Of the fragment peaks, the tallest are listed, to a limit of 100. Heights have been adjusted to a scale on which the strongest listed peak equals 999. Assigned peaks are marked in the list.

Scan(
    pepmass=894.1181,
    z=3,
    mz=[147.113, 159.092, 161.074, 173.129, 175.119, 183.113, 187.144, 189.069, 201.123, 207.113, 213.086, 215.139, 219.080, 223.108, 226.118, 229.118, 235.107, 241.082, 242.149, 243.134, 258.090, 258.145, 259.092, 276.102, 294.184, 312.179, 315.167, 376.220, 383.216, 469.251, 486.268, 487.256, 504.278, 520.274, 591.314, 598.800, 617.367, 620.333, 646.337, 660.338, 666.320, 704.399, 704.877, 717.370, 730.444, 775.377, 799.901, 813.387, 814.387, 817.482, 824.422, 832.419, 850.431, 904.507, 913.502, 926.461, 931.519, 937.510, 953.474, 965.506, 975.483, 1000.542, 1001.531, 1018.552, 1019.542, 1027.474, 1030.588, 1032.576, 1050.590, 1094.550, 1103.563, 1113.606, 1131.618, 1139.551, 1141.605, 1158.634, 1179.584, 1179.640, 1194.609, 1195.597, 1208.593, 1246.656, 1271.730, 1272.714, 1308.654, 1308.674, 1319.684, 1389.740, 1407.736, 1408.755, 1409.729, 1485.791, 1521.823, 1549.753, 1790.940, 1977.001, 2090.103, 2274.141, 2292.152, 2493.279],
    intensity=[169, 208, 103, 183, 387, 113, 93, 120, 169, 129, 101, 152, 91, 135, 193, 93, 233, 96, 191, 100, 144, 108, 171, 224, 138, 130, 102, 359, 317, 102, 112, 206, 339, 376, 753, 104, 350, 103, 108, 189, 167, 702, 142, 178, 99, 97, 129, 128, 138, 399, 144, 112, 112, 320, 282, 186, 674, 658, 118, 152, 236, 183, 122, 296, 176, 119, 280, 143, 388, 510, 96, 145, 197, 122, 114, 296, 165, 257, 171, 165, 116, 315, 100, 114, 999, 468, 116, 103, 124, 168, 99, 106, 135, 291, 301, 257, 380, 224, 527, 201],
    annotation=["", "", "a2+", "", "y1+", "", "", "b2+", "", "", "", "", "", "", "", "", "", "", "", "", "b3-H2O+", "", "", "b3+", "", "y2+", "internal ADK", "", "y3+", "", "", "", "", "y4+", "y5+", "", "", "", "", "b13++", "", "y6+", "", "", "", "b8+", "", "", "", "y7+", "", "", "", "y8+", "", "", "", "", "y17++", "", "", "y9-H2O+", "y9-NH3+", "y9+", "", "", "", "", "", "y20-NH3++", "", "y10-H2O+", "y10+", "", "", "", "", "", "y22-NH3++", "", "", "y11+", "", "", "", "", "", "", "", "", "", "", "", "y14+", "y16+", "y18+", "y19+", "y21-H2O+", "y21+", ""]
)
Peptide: GMSISDLADKLSTDDLNSLIAHAHR [very high, 99%]
Mods: none
Molecular formula: C112H186N34O40S
Precursor error: +1.4 ppm
Intensity explained: 39%
Backbone bonds with an ion: 20 of 24
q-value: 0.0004

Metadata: Organism(s): Cricetulus griseus. The sample: strain: CHO cells; material: cells; extract: membrane fraction. Cleavage enzyme: trypsin. Instrument for these spectra: Q Exactive HF. Multiply charged fragments may be listed at their singly charged m/z, since the data were charge-deconvoluted.